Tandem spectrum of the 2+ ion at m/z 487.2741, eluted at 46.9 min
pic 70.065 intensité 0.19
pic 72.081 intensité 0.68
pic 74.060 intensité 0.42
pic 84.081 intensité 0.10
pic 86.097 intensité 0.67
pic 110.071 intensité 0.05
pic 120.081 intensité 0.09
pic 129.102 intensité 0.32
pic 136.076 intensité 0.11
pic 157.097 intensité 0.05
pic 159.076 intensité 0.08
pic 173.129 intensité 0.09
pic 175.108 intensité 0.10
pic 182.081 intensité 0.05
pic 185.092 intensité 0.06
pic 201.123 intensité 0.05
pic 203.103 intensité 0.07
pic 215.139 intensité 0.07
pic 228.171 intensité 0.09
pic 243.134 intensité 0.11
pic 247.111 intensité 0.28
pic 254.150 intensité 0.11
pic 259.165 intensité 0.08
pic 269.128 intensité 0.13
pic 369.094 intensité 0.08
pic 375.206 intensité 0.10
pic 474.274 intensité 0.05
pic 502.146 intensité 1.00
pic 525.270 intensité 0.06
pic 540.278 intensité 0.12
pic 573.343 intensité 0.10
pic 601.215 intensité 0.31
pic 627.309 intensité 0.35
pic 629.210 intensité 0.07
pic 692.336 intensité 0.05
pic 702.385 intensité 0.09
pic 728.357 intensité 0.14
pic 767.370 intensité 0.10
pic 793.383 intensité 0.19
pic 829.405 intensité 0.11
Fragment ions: 247.111 y2; 375.206 y3; 474.274 y4; 573.343 y5; 702.385 y6; 159.076 b2; 254.150 b3-H2O; 70.065 immonium P; 72.081 immonium V; 84.081 immonium K-NH3; 86.097 immonium L/I
Assignment: ASIEVVKPM
Estimated probability: 0.99
Mods: none; Chemical formula: C43H76N10O13S; Calculated monoisotopic mass: 972.5314 Da; Mass error: +2.3 ppm; Share of listed intensity explained: 35%; Cleavages seen: 6 of 8; Protein: Guanine nucleotide-binding protein-like 3 (GNL3, Q9BVP2); Species: Homo sapiens; Neutral mass: 972.534 Da; Order not fixed by the main ion series: A1-S2, P8-M9

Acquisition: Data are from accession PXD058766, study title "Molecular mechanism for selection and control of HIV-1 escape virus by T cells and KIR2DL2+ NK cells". Species in the dataset: Homo sapiens and Human immunodeficiency virus 1. Sample conditions: strain: CD4.221-C*12:02; material: B lymphoblastoid cells; treatment: HIV-1 NL4-3 PolV472A infection; genotype: virus Pol V472A mutant; time: 3 days post infection; extract: HLA class I peptides (W6/32 immunoprecipitation); fraction: odd fraction pool. No protease digestion was performed before the peptides were measured. MS/MS acquired on Q Exactive HF.